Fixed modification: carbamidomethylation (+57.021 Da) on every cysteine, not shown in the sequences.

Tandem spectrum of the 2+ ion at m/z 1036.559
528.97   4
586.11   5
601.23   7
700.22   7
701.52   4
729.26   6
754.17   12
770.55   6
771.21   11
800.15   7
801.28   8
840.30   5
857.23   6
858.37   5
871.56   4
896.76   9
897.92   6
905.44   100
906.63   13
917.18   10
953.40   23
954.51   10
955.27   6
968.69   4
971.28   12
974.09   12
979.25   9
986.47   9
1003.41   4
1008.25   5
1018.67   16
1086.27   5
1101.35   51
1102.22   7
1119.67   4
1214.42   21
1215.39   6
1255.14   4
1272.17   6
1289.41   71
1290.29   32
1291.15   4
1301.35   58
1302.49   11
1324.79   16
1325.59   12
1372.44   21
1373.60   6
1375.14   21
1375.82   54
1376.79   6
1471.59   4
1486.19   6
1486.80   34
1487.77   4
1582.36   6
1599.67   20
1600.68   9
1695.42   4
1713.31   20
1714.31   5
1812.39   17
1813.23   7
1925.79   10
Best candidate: DFPILNASIDDAAQEIVLK
Chance of being right: 99%
Theoretical neutral mass: 2071.0837 Da; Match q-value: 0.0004; Source protein: Dihydrolipoamide acetyltransferase component of pyruvate dehydrogenase complex (C8U37_101219, A0A2T5IRD0); Organism: Trichococcus patagoniensis; Order not fixed by the main ion series: P3-I4, D11-A13, E15-L18
Assignments:
  601.23 y5+
  729.26 y6+
  986.47 y9+
  1101.35 y10+
  1214.42 y11+
  1301.35 y12+
  1372.44 y13+
  1486.80 y14+
  1599.67 y15+
  905.44 y17++
  979.25 y18++
  586.11 b5+
  700.22 b6+
  771.21 b7+
  971.28 b9+
  1086.27 b10+
  1471.59 b14+
  1925.79 b18+
  754.17 b7-NH3+
  840.30 b8-H2O+
  953.40 b9-H2O+
  954.51 b9-H2O+ isotope
  1102.22 y10+ isotope
  1215.39 y11+ isotope
  1302.49 y12+ isotope
  1373.60 y13+ isotope
  1487.77 y14+ isotope
  1600.68 y15+ isotope

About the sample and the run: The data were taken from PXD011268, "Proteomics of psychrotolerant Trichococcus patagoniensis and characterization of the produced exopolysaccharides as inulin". Origin (species): Trichococcus patagoniensis. Sample details: strain: DSM 18806T; material: cells; treatment: growth at 0 °C; extract: French press lysate, in-gel tryptic digest; fraction: gel slice b. Digestion protease: trypsin. Which instrument and fragmentation? LTQ Orbitrap and CID. Fragment m/z values are accurate only to about 0.5.